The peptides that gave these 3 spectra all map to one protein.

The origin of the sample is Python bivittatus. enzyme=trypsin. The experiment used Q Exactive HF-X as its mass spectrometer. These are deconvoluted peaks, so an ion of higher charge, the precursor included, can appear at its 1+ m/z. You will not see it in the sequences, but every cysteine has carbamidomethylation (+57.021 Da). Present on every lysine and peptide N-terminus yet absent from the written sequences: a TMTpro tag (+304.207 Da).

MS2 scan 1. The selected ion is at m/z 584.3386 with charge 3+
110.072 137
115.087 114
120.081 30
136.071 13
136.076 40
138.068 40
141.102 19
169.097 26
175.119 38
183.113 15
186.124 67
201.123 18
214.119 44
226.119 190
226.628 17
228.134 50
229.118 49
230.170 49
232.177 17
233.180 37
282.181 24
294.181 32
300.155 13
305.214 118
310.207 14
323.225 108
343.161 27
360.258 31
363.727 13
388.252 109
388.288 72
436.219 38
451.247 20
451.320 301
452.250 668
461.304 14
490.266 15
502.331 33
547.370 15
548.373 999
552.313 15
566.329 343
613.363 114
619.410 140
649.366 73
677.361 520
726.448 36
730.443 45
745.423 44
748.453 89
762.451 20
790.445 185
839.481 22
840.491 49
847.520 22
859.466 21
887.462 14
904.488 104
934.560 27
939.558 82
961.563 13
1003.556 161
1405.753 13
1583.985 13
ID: M[+15.9949]PQLNVEAPK
Match confidence: 0.99
Peak assignments: 141.102 = internal AP-CO | 169.097 = internal AP | 186.124 = internal NV-CO | 201.123 = internal VE-CO | 214.119 = internal NV | 226.119 = internal PQ | 228.134 = internal LN | 229.118 = internal VE | 300.155 = internal VEA | 305.214 = intact tag | 310.207 = y3++ | 343.161 = internal NVE | 451.320 = y1 | 452.250 = b1 | 548.373 = y2 | 552.313 = internal PQLNV | 613.363 = b3-CH4SO | 619.410 = y3 | 649.366 = a3 | 677.361 = b3 | 726.448 = b4-CH4SO | 730.443 = y4-H2O | 748.453 = y4 | 762.451 = a4 | 790.445 = b4 | 840.491 = b5-CH4SO | 847.520 = y5 | 887.462 = b5-NH3 | 904.488 = b5 | 939.558 = b6-CH4SO | 961.563 = y6 | 1003.556 = b6

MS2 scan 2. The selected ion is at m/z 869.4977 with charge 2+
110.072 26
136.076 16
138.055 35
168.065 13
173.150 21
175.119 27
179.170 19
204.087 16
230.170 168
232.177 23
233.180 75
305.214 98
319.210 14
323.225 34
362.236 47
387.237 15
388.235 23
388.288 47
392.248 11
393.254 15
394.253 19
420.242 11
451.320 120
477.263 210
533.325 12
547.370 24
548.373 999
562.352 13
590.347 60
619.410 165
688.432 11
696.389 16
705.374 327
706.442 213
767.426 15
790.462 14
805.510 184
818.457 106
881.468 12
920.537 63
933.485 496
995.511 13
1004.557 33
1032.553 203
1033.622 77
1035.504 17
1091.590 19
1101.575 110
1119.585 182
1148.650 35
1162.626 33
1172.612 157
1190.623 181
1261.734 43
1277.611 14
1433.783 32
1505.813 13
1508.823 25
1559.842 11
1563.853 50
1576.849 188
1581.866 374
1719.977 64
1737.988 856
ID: GDLDLDVSAPK
Match confidence: 0.99
Peak assignments: 305.214 = intact tag | 362.236 = b1 | 394.253 = y5-H2O++ | 451.320 = y1 | 477.263 = b2 | 548.373 = y2 | 562.352 = a3 | 590.347 = b3 | 619.410 = y3 | 688.432 = y4-H2O | 705.374 = b4 | 706.442 = y4 | 790.462 = a5 | 805.510 = y5 | 818.457 = b5 | 920.537 = y6 | 933.485 = b6 | 1004.557 = a7 | 1032.553 = b7 | 1033.622 = y7 | 1091.590 = a8 | 1101.575 = b8-H2O | 1119.585 = b8 | 1148.650 = y8 | 1162.626 = a9 | 1172.612 = b9-H2O | 1190.623 = b9 | 1261.734 = y9 | 1737.988 = precursor

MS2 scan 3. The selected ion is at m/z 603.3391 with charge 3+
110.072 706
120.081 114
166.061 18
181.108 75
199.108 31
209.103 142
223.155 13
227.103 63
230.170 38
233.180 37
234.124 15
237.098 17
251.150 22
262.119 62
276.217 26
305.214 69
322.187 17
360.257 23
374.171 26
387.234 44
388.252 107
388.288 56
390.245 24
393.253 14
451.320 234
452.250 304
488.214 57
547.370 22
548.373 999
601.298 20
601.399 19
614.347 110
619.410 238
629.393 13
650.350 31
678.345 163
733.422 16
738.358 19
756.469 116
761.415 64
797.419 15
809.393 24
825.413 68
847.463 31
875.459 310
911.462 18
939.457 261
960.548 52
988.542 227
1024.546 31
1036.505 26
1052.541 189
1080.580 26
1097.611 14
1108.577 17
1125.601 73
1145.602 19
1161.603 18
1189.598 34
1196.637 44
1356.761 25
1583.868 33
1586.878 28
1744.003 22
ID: M[+15.9949]PEFNIHAPK
Match confidence: 0.99
Peak assignments: 110.072 = imm H | 120.081 = imm F | 181.108 = internal HA-CO | 199.108 = internal PE-CO | 209.103 = internal HA | 223.155 = internal IH-CO | 227.103 = internal PE | 234.124 = internal FN-CO | 251.150 = internal IH | 262.119 = internal FN | 305.214 = intact tag | 322.187 = internal IHA | 374.171 = internal PEF | 451.320 = y1 | 452.250 = b1 | 488.214 = internal PEFN | 548.373 = y2 | 601.298 = internal PEFNI | 601.399 = y3-H2O | 614.347 = b3-CH4SO | 619.410 = y3 | 650.350 = a3 | 678.345 = b3 | 738.358 = internal PEFNIH | 756.469 = y4 | 761.415 = b4-CH4SO | 797.419 = a4 | 825.413 = b4 | 875.459 = b5-CH4SO | 911.462 = a5 | 939.457 = b5 | 988.542 = b6-CH4SO | 1024.546 = a6 | 1052.541 = b6 | 1125.601 = b7-CH4SO | 1161.603 = a7 | 1189.598 = b7 | 1196.637 = b8-CH4SO | 1356.761 = y9

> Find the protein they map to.
LOW QUALITY PROTEIN: neuroblast differentiation-associated protein AHNAK-like (LOC103063636, A0A9F5N5L0).